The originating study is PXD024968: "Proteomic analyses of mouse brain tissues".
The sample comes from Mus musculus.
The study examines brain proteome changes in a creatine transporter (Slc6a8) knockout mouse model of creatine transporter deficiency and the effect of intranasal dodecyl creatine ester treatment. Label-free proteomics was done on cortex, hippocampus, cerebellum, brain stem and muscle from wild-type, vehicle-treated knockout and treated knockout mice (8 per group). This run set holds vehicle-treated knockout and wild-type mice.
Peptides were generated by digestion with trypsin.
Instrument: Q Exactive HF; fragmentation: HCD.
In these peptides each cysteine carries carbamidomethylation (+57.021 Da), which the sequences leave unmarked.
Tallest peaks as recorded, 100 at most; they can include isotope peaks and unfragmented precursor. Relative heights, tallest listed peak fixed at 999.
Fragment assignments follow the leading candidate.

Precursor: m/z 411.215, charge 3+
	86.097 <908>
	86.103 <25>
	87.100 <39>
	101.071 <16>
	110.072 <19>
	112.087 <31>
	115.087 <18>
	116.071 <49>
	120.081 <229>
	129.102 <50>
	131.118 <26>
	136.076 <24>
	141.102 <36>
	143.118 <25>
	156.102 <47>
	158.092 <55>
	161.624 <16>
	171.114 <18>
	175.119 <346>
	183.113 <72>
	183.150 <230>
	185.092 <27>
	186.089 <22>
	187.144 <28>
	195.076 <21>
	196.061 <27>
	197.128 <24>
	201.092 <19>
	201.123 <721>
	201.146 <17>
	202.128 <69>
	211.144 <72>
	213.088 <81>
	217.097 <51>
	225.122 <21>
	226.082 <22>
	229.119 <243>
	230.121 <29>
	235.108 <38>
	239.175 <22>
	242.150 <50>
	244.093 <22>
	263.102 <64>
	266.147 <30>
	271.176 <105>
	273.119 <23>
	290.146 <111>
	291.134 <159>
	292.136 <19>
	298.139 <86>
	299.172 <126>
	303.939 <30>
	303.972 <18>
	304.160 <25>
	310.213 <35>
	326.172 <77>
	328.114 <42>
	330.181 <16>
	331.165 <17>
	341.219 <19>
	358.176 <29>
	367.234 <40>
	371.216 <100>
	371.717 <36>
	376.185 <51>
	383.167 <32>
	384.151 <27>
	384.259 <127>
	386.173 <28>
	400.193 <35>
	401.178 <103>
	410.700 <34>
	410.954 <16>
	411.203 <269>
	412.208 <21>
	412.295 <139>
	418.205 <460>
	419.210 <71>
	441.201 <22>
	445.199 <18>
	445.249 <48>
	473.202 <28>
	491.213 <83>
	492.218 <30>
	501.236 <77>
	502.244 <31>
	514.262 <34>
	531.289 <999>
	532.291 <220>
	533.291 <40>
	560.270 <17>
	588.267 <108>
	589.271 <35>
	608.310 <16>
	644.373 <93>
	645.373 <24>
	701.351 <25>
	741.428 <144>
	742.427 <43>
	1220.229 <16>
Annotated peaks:
y1 +R: 175.12
y2 +D: 290.15
y3 +Q: 418.21
y4 +I: 531.29
y4^2+: 266.15
y5 +I: 644.37
y6 +P: 741.43
y6^2+: 371.22
b2 +DL: 229.12
b3 +F: 376.19
b4 +D: 491.21
b5 +P: 588.27
b6 +I: 701.35
y1-NH3: 158.09
y2-NH3: 273.12
y3-H2O: 400.19
y3-NH3: 401.18
y3-NH3^2+: 201.09
y4-NH3: 514.26
b3-H2O: 358.18
b4-H2O: 473.20
a2: 201.12
a5: 560.27
internal PI-CO: 183.15
internal DP-CO: 185.09
internal PI: 211.14
internal DP: 213.09
internal FD-CO: 235.11
internal IQ: 242.15
internal QD: 244.09
internal FD: 263.10
internal DPI: 326.17
Imm-L/I: 86.10
Imm-Q: 101.07
Imm-R-NH3: 112.09
Imm-F: 120.08
Imm-L/I isotope: 87.10
a2 isotope: 202.13
b2 isotope: 230.12
y6^2+ isotope: 371.72
y3 isotope: 419.21
b4 isotope: 492.22
y4 isotope: 532.29
y4 2nd isotope: 533.29
b5 isotope: 589.27
y5 isotope: 645.37
y6 isotope: 742.43
Sequence: DLFDPIIQDR
Posterior probability: 99%
Close rivals: none close
Formula: C55H86N14O18 | Theoretical neutral mass: 1230.6245 Da | Intensity explained: 73% | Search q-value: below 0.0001 | Observed mass: 1230.623 Da | Stretches of unproven order: D1-L2